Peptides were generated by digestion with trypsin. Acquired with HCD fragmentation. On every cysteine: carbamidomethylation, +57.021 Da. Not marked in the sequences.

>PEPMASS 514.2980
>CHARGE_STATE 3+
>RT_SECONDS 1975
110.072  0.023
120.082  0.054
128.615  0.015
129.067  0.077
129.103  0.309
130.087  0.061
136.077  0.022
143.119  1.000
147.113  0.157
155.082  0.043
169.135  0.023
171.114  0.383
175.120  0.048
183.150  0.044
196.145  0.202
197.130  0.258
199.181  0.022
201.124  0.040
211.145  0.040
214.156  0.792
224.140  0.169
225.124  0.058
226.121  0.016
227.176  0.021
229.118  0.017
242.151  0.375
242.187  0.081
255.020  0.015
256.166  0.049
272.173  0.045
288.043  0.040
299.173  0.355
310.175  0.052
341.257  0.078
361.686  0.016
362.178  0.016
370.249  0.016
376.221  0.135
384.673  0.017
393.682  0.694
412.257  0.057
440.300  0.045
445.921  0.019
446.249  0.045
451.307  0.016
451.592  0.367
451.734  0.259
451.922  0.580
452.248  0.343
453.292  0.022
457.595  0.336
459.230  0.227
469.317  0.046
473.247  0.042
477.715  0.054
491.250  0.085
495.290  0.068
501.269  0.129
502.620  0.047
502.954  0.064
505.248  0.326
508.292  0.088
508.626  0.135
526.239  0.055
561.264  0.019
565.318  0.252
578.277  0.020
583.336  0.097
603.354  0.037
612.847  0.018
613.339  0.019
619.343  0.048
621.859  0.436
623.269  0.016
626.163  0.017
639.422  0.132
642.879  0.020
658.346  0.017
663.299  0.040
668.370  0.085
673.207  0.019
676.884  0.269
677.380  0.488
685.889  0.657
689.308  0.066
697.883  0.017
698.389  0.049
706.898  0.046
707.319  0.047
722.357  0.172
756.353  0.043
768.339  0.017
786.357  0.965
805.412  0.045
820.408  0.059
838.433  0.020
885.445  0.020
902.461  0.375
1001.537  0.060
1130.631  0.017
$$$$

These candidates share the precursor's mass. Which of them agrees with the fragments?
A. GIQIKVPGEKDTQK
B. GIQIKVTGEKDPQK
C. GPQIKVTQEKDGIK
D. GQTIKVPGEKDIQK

Chosen: A (GIQIKVPGEKDTQK).

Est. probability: 0.99
Explained peaks: 129.103 [y1-H2O+], 130.087 [y1-NH3+], 143.119 [a2+], 147.113 [y1+], 155.082 [int PG], 169.135 [int VP-CO], 171.114 [b2+], 197.130 [int VP], 214.156 [int IQ-CO], 242.151 [int IQ], 242.187 [int IK], 299.173 [b3+], 310.175 [y5++], 341.257 [int IKV], 370.249 [int QIK], 376.221 [y3+], 412.257 [b4+], 451.734 [y8++], 457.595 [y12+++], 469.317 [int QIKV], 491.250 [y4+], 495.290 [y13+++], 501.269 [y9++], 508.292 [prec-H2O+++], 508.626 [prec-NH3+++], 565.318 [y10++], 583.336 [b11++], 619.343 [y5+], 621.859 [y11++], 639.422 [b6+], 676.884 [y12-H2O++], 677.380 [y12-NH3++], 685.889 [y12++], 697.883 [b13++], 805.412 [y7+], 902.461 [y8+], 1001.537 [y9+]